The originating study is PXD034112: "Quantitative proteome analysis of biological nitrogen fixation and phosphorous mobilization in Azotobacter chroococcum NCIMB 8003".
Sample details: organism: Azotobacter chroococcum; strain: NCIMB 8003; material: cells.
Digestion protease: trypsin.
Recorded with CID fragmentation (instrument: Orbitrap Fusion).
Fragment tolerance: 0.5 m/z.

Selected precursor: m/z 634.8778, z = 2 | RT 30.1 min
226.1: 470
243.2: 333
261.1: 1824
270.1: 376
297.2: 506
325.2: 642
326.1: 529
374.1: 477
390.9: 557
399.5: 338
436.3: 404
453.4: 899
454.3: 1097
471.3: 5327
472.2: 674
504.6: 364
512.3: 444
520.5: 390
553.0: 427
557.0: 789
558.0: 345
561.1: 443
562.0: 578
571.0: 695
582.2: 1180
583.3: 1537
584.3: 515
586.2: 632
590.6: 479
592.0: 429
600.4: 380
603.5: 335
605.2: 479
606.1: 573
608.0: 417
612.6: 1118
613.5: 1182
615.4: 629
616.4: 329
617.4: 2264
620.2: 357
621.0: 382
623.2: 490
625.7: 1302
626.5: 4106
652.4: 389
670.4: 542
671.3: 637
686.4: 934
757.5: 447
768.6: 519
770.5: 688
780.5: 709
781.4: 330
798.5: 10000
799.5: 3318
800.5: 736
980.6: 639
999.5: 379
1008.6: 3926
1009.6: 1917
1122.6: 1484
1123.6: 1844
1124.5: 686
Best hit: LRELASQPLNK - confident, 99%
Share of listed intensity explained: 58%
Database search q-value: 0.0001
Stretches of unproven order: L1-R2, E3-L4
Marked peaks:
798.5	b7
471.3	y4
1008.6	b9
799.5	b7 13C
1009.6	b9 13C
261.1	y2
583.3	b5
1122.6	b10
625.7	precursor-H2O(2+)
582.2	y5-NH3
454.3	y4-NH3
686.4	y6
770.5	a7
472.2	y4 13C
980.6	a9
670.4	b6
584.3	b5 13C
374.1	y3
757.5	y7
512.3	b4
652.4	b6-H2O
999.5	y9
270.1	b2
243.2	y2-H2O